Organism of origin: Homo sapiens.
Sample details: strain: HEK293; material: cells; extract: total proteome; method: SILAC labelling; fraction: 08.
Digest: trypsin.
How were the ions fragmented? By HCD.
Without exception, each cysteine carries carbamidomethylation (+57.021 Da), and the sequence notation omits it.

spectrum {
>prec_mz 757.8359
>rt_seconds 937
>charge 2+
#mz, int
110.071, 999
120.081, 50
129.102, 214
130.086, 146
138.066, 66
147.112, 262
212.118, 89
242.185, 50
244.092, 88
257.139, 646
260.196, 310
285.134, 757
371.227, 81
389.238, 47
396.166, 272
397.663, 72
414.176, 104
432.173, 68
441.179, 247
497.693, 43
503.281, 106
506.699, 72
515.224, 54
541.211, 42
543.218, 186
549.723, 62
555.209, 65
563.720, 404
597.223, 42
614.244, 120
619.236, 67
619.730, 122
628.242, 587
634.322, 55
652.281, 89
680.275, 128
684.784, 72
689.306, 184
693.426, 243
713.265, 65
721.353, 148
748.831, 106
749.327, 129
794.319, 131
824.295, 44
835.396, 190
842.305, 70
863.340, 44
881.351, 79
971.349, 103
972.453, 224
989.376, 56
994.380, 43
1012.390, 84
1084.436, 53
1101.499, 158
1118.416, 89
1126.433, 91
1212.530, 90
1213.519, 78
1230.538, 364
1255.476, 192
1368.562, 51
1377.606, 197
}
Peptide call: HFEEHNSMNELK (very strong, 99%)
Calculated monoisotopic mass: 1513.6620 Da
Precursor mass error: -3.1 ppm
Explained intensity: 89%
Observed mass: 1513.657 Da
Order not fixed by the main ion series: none
Peak annotations: 147.112 (y1); 260.196 (y2); 389.238 (y3); 503.281 (y4); 634.322 (y5); 721.353 (y6); 835.396 (y7); 972.453 (y8); 1101.499 (y9); 1230.538 (y10); 1377.606 (y11); 689.306 (y11++); 285.134 (b2); 414.176 (b3); 543.218 (b4); 680.275 (b5); 794.319 (b6); 397.663 (b6++); 881.351 (b7); 441.179 (b7++); 1012.390 (b8); 506.699 (b8++); 1126.433 (b9); 563.720 (b9++); 1255.476 (b10); 628.242 (b10++); 1368.562 (b11); 684.784 (b11++); 129.102 (y1-H2O); 130.086 (y1-NH3); 242.185 (y2-H2O); 371.227 (y3-H2O); 1212.530 (y10-H2O); 1213.519 (y10-NH3); 396.166 (b3-H2O); 863.340 (b7-H2O); 432.173 (b7-H2O++); 994.380 (b8-H2O); 497.693 (b8-H2O++); 555.209 (b9-NH3++); 619.236 (b10-H2O++); 619.730 (b10-NH3++); 257.139 (a2); 515.224 (a4); 652.281 (a5); 748.831 (prec-H2O++); 749.327 (prec-NH3++); 244.092 (int(NE)); 110.071 (imm H); 120.081 (imm F)